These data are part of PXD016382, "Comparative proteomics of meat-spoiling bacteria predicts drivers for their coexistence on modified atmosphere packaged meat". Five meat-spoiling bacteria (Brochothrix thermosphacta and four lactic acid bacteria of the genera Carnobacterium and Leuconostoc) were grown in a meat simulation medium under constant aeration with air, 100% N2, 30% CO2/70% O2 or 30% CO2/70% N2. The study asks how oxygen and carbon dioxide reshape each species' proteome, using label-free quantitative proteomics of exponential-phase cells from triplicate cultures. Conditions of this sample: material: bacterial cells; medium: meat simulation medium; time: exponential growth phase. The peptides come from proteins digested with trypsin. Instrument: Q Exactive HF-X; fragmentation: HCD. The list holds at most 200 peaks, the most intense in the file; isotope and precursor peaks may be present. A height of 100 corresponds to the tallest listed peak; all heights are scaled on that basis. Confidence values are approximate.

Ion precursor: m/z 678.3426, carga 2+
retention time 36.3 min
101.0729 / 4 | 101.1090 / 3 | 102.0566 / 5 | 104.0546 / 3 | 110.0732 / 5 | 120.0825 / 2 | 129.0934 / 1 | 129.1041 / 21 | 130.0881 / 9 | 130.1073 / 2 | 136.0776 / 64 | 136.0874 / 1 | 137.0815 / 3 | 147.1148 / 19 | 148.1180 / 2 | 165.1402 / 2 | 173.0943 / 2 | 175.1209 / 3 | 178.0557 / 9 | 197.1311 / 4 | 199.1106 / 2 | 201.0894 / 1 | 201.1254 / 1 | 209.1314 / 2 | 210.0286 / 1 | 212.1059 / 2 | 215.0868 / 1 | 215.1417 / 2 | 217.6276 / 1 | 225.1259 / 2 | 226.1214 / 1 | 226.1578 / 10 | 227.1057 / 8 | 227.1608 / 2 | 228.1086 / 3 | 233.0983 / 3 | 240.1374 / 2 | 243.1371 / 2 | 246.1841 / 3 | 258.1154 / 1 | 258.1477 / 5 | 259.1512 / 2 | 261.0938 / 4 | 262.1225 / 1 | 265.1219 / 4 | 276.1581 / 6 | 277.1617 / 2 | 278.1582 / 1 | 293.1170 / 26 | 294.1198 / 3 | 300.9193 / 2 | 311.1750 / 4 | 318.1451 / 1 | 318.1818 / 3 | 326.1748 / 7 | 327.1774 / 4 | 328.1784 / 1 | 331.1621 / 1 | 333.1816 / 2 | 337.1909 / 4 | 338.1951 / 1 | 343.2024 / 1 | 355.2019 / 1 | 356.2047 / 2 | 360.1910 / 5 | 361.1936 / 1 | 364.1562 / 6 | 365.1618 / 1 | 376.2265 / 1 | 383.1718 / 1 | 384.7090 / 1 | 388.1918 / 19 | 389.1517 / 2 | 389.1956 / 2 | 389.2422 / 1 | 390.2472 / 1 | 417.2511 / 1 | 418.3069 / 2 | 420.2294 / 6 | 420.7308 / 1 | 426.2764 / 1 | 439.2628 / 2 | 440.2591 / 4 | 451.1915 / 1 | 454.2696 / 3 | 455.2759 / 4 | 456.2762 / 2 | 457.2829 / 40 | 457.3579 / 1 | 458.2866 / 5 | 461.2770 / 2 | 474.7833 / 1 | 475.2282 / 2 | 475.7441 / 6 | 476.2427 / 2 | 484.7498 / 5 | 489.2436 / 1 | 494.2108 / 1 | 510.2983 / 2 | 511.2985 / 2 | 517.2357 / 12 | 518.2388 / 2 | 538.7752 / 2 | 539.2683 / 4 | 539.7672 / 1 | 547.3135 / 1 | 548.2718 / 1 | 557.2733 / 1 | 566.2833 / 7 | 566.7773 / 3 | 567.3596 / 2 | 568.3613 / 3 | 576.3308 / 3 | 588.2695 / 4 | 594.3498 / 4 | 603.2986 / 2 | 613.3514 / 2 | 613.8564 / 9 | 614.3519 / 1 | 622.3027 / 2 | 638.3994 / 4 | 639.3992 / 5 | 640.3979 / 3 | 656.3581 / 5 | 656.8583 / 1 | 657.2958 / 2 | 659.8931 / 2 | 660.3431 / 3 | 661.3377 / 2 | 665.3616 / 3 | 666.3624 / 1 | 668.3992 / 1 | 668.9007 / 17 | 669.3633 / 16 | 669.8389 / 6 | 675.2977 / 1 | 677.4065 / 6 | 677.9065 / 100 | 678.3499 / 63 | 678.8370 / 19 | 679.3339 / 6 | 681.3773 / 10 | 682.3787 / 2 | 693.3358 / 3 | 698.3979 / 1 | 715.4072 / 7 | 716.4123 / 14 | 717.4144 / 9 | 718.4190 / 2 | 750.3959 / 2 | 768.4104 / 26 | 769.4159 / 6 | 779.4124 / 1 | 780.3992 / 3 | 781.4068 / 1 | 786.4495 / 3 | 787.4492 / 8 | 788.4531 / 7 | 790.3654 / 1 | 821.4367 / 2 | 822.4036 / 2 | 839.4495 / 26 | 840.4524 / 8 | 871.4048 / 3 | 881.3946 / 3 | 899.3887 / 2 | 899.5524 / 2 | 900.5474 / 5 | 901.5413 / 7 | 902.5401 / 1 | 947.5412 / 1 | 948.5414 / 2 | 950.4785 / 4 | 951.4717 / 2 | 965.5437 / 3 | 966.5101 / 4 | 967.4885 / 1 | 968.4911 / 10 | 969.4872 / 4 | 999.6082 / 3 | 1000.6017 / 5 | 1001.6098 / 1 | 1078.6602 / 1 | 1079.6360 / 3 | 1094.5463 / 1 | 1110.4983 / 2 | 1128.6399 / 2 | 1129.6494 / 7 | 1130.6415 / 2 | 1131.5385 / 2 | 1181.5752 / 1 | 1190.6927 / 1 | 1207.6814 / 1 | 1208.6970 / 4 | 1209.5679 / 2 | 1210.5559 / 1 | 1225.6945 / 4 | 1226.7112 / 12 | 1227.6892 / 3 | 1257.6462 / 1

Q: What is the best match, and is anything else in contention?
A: [-17.0265]-QLYEASSHPNVK (prob. 99%)

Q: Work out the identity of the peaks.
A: immonium Q at 101.0729, immonium K at 101.1090, immonium E at 102.0566, immonium H at 110.0732, y1-H2O at 129.1041, y1-NH3 at 130.0881, y1-H2O+i at 130.1073, immonium Y at 136.0776, immonium Y+i at 137.0815, y1 at 147.1148, y1+i at 148.1180, internal-EA-CO at 173.0943, a2 at 197.1311, internal-EA at 201.0894, internal-PN at 212.1059, b2 at 225.1259, y2 at 246.1841, internal-YE-CO at 265.1219, internal-YE at 293.1170, internal-YE+i at 294.1198, internal-PNV at 311.1750, y3-NH3 at 343.2024, internal-YEA at 364.1562, internal-YEA+i at 365.1618, internal-ASSH at 383.1718, y7^2 at 384.7090, b3 at 388.1918, b3+i at 389.1956, y8^2 at 420.2294, y8^2+i at 420.7308, y4-NH3 at 440.2591, internal-YEAS at 451.1915, y4 at 457.2829, y4+i at 458.2866, y9-H2O^2 at 475.7441, y9-H2O^2+i at 476.2427, y9^2 at 484.7498, a4 at 489.2436, b4 at 517.2357, b4+i at 518.2388, y10-H2O^2 at 557.2733, y10^2 at 566.2833, b5 at 588.2695, y5 at 594.3498, b6-H2O at 657.2958, y6 at 681.3773, y6+i at 682.3787, y7-H2O at 750.3959, y7 at 768.4104, y7+i at 769.4159, y8-H2O at 821.4367, y8 at 839.4495, y8+i at 840.4524, b8-H2O at 881.3946, y9-H2O at 950.4785, y9 at 968.4911, y9+i at 969.4872, b10 at 1110.4983, a11 at 1181.5752, b11 at 1209.5679
Likely interfering peptide: KPEVLAPAGTLEK (2+, m/z 676.90): b2 at 226.1578, y2 at 276.1581, b3 at 355.2019, y3 at 389.2422, b4 at 454.2696, y5 at 547.3135, b5 at 567.3596, b6 at 638.3994, y7 at 715.4072, y8 at 786.4495